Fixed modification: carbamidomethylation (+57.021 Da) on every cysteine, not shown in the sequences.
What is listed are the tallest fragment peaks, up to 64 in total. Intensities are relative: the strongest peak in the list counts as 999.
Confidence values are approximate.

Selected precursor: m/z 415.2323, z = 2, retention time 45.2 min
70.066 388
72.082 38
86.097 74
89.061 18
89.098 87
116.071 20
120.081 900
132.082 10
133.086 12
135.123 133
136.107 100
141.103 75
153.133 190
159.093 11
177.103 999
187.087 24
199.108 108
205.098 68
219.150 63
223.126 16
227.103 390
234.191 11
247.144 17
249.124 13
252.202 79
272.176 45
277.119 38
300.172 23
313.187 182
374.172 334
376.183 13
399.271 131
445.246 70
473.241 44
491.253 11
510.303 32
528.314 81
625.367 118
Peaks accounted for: a2 at 177.103; immonium F at 120.081; int. PE at 227.103; immonium P at 70.066; int. FPE at 374.172; y1 at 153.133; y5++ at 313.187; y1-H2O at 135.123; y3 at 399.271; y5 at 625.367; int. PE-CO at 199.108; y1-NH3 at 136.107; y4 at 528.314; y2 at 252.202; b2 at 205.098; int. FV-CO at 219.150; int. PEFV at 473.241; immonium V at 72.082; int. EF at 277.119; y4-H2O at 510.303; b2-H2O at 187.087; int. FV at 247.144; int. EF-CO at 249.124; y2-H2O at 234.191
Top hit: GFPEFVK[Label:13C(6)] 0.99
Chemical formula: C35[13C]6H58N8O10 | Calculated monoisotopic mass: 828.4477 Da | Cleavages seen: 5 of 6 | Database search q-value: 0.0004 | Organism: Mus musculus | Residues the ladder does not order: G1-F2

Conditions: Organism of origin: Mus musculus. The protein sample was treated with trypsin for digestion. The experiment used HCD for fragmentation.